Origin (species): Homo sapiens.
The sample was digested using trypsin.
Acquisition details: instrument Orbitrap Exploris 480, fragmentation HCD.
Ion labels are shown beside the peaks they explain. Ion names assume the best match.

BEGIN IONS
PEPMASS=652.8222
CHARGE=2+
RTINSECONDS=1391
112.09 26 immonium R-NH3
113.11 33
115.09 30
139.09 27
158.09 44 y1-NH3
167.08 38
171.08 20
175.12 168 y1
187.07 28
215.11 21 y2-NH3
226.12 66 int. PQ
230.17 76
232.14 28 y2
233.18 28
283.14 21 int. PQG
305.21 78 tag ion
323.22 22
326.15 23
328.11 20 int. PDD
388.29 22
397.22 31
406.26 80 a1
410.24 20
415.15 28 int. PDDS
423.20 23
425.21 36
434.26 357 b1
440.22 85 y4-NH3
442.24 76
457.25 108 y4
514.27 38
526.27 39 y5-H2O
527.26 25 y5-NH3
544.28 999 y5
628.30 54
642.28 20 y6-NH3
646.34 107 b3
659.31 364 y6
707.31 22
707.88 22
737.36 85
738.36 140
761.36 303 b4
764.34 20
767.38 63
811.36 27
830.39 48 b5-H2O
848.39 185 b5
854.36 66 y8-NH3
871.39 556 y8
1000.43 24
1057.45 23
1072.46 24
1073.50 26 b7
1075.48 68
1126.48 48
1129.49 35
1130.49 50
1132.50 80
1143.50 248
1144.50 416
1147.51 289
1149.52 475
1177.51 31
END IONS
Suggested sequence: [TMTpro]-EPDDSPQGR [0.99]
PTMs: a TMTpro tag on the N-terminus
Calculated mass: 1303.6329 Da
Mass error: -2.3 ppm
Bonds covered: 6 of 8
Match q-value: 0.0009
Species: Homo sapiens
Precursor neutral mass: 1303.630 Da
Residues whose order the peaks leave open: P2-D3, P6-Q7